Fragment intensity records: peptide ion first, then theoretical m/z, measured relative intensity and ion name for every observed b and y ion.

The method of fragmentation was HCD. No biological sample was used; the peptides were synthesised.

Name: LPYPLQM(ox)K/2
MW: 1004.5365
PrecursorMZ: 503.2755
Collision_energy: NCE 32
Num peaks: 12
147.113 30 y1
211.144 320 b2
294.148 70 y2
316.675 170 y5(2+)
374.207 70 b3
398.207 100 y6(2+)
422.207 50 y3
446.733 430 y7(2+)
535.291 60 y4
632.344 999 y5
795.407 240 y6
892.460 90 y7

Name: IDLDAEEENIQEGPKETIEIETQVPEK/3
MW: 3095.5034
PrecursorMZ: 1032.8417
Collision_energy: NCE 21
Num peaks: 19
229.118 400 b2
373.208 599 y3
457.229 400 b4
528.266 200 b5
657.309 400 b6
786.352 200 b7
830.425 200 y7
849.451 599 y15(2+)
913.973 400 y16(2+)
978.002 599 y17(2+)
1072.552 200 y9
1091.566 599 y19(2+)
1142.521 200 b10
1156.087 599 y20(2+)
1220.608 999 y21(2+)
1285.129 999 y22(2+)
1320.648 599 y23(2+)
1362.659 200 b24(2+)
1378.161 599 y24(2+)

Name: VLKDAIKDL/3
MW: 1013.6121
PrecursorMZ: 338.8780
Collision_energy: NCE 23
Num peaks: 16
132.102 50 y1
213.160 40 b2
228.644 20 b4(2+)
244.658 10 y4(2+)
247.129 80 y2
264.163 10 b5(2+)
375.224 290 y3
401.737 460 y7(2+)
442.266 40 b8(2+)
458.279 999 y8(2+)
488.308 80 y4
527.319 50 b5
559.345 60 y5
640.403 20 b6
674.372 440 y6
802.467 120 y7

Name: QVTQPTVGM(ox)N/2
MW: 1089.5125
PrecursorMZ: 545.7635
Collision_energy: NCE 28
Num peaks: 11
133.061 999 y1
228.134 160 b2
280.096 170 y2
329.182 120 b3
337.118 390 y3
436.186 110 y4
457.241 230 b4
634.286 509 y6
655.341 60 b6
754.409 120 b7
811.431 290 b8

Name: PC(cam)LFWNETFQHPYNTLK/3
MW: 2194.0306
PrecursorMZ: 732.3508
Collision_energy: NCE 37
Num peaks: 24
147.113 260 y1
258.091 999 b2
260.197 110 y2
361.245 70 y3
371.175 420 b3
436.735 30 y7(2+)
475.287 120 y4
518.243 160 b4
624.822 30 y10(2+)
638.351 100 y5
704.323 60 b5
735.404 709 y6
746.365 50 y12(2+)
779.351 20 b12(2+)
818.365 30 b6
839.405 20 y13(2+)
872.462 160 y7
947.408 40 b7
1000.521 30 y8
1147.589 90 y9
1248.637 90 y10
1377.680 60 y11
1491.723 60 y12
1677.802 20 y13

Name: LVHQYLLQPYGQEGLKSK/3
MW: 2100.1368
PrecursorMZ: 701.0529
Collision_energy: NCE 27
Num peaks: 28
147.113 257 y1
213.160 54 b2
234.145 108 y2
350.219 175 b3
362.240 67 y3
377.716 40 b6(2+)
423.738 67 y8(2+)
434.258 81 b7(2+)
478.277 81 b4
498.287 122 b8(2+)
505.269 40 y9(2+)
532.345 81 y5
546.814 54 b9(2+)
553.796 878 y10(2+)
641.341 230 b5
656.856 40 b11(2+)
661.388 95 y6
674.367 54 y12(2+)
754.425 526 b6
789.446 54 y7
812.441 95 y14(2+)
846.468 270 y8
867.509 459 b7
876.470 54 y15(2+)
944.999 54 y16(2+)
995.567 364 b8
1009.531 135 y9
1106.584 999 y10

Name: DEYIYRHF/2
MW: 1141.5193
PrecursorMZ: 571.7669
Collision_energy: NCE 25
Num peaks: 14
166.086 130 y1
245.077 609 b2
303.145 110 y2
408.140 480 b3
449.732 829 y6(2+)
459.246 140 y3
489.227 350 b7(2+)
514.253 280 y7(2+)
521.224 130 b4
622.310 999 y4
735.394 669 y5
840.389 170 b6
898.457 609 y6
977.448 160 b7